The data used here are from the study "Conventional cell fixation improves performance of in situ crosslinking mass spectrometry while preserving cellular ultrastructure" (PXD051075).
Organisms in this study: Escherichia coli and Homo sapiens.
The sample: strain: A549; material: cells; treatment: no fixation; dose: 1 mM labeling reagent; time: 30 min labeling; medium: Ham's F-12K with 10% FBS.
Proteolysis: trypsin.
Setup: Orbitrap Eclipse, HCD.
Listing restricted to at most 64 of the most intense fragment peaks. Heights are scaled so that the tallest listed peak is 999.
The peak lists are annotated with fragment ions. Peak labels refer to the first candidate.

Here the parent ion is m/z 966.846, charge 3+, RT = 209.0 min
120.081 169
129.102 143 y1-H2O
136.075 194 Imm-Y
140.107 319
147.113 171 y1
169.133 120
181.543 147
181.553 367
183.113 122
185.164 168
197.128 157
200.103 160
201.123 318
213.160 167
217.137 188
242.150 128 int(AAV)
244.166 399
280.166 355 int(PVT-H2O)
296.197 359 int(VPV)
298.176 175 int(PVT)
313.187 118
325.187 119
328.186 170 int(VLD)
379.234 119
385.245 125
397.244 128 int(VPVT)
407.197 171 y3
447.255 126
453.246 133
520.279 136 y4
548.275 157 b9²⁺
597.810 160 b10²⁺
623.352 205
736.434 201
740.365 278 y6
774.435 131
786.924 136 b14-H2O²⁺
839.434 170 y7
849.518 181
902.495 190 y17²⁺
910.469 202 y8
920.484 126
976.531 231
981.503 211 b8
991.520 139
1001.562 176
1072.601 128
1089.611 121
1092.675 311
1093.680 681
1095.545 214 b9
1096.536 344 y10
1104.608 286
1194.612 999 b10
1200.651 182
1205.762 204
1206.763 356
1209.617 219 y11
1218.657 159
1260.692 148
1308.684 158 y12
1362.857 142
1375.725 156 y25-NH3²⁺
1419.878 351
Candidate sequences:
  MAK[Propionyl]ALC[Carbamidomethyl]HLNVPVTVVLDAAVGYIMEK [0.40]
  something else [0.60]
Neutral mass: 2897.516 Da